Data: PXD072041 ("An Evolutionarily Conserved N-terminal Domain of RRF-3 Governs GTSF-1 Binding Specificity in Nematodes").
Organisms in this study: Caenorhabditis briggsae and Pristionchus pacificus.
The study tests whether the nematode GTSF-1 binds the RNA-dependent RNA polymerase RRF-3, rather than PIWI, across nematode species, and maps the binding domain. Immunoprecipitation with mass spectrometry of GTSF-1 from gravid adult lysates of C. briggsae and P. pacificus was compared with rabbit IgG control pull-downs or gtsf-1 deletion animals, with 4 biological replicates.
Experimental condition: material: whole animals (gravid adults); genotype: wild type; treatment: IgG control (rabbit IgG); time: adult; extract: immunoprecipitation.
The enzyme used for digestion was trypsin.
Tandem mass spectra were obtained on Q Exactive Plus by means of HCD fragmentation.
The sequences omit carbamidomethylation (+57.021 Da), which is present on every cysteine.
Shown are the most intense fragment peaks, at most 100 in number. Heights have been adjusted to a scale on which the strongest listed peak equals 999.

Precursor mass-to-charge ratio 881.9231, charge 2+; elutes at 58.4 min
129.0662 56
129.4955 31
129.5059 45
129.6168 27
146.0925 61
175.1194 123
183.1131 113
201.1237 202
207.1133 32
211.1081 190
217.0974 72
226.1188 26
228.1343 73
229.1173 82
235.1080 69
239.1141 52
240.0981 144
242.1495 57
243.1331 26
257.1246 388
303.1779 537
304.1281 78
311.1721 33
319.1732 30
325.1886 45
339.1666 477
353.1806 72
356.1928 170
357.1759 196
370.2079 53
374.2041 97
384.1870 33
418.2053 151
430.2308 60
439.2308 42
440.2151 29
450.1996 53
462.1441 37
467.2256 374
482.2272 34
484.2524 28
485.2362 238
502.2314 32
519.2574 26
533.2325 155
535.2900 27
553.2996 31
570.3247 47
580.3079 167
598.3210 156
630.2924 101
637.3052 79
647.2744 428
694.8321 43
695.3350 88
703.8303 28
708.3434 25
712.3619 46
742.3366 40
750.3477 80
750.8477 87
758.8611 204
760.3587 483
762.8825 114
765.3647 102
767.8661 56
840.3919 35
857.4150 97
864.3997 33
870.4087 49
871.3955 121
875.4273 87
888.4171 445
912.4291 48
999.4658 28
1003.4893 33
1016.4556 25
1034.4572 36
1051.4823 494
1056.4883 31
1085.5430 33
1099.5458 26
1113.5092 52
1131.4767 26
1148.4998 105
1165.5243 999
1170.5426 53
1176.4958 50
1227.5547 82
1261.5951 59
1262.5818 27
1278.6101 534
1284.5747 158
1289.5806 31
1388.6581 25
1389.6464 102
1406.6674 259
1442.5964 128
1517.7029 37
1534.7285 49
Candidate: EVQQLNYQLNDDQR
How sure: almost certain, 99%
Molecular formula: C73H115N23O28; Calculated mass: 1761.8282 Da; Precursor error: +2.0 ppm; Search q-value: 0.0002; Protein: Uncharacterized protein (WBGene00305167, A0A8R1ZCF7); Location: 365-378; Taxon: Pristionchus pacificus
Peak labels: 1165.5243 (y9), 303.1779 (y2), 1278.6101 (y10), 1051.4823 (y8), 760.3587 (y6), 339.1666 (b3-H2O), 888.4171 (y7), 647.2744 (y5), 257.1246 (internal QQ), 467.2256 (b4-H2O), 1406.6674 (y11), 485.2362 (b4), 758.8611 (y12-H2O²⁺), 201.1237 (a2), 357.1759 (b3), 211.1081 (b2-H2O), 356.1928 (internal VQQ), 580.3079 (b5-H2O), 598.3210 (b5), 533.2325 (y4), 418.2053 (y3), 175.1194 (y1), 871.3955 (y7-NH3), 1148.4998 (y9-NH3), 1389.6464 (y11-NH3), 857.4150 (b7-H2O), 695.3350 (b6-NH3), 875.4273 (b7), 229.1173 (b2), 228.1343 (internal VQ), 242.1495 (internal QL), 767.8661 (y12²⁺), 370.2079 (internal QQL), 870.4087 (y7-H2O), 1534.7285 (y12), 570.3247 (a5), 712.3619 (b6), 694.8321 (y11-H2O²⁺), 1517.7029 (y12-NH3), 1034.4572 (y8-NH3), 1003.4893 (b8), 484.2524 (internal QQLN), 703.8303 (y11²⁺), 519.2574 (internal QLNY), 1099.5458 (b9-NH3), 1388.6581 (y11-H2O)